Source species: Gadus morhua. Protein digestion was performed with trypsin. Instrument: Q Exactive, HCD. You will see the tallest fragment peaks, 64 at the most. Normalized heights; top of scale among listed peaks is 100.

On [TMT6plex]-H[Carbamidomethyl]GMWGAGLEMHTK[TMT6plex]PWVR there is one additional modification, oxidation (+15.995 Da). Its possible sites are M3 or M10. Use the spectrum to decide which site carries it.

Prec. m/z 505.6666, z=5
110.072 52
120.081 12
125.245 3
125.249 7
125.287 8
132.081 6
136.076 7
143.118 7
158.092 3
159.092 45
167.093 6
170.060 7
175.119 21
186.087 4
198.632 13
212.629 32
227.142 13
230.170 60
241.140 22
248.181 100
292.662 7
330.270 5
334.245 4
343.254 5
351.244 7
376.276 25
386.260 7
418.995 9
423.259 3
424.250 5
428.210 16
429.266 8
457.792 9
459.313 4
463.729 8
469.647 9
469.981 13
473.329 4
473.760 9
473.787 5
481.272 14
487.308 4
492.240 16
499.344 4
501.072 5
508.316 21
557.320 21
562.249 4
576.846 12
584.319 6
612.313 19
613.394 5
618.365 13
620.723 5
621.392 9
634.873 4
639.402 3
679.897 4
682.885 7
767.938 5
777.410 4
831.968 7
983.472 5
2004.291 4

M10 accounts for b5++ at 428.210, b7++ at 492.240 and b3 at 612.313, which M3 cannot do. Result: site M10, [TMT6plex]-H[Carbamidomethyl]GMWGAGLEM[Oxidation]HTK[TMT6plex]PWVR.

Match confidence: high, 90%
Annotation:
cleaved tag	230.170
H immonium	110.072
W immonium	159.092
b1++	212.629
b2++	241.140
y6++	508.316
y1	175.119
y4	557.320
b3	612.313
b5++	428.210
b7++	492.240
b2	481.272
y7++	576.846
y5++	457.792
b6++	463.729
a3	584.319
b1	424.250
b7	983.472
internal TK[TMT6plex]	459.313
internal GAG	186.087
y1-NH3	158.092